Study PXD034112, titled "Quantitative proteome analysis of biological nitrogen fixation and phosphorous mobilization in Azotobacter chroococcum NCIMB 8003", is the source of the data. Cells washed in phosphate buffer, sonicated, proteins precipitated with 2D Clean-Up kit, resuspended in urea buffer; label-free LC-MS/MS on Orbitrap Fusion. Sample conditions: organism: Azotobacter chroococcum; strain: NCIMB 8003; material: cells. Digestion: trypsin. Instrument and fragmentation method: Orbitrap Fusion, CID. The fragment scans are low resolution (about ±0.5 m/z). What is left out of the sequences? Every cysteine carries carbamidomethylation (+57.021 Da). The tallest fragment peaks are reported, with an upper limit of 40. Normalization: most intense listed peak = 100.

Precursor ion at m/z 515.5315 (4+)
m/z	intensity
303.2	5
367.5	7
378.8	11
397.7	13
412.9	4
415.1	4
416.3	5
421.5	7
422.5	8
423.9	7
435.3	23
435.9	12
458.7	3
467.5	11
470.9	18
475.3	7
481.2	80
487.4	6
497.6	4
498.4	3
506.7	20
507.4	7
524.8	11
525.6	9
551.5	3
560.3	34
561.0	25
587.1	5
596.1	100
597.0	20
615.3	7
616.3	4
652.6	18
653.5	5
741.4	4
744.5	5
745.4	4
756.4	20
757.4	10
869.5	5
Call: KIAEENAIAADSITGTGKGGR (confidence 45%); or KIAEENALAADSITGTGKGGR (confidence 45%)
Ion assignments for the leading candidate: 378.8 b7++, 397.7 y13+++, 423.9 y9++, 435.3 b8++ or y14+++, 467.5 y10++, 470.9 b9++, 506.7 b10++, 524.8 y11++, 560.3 y12++, 596.1 y13++, 652.6 y14++, 756.4 b7+, 757.4 b7+ isotope, 869.5 b8+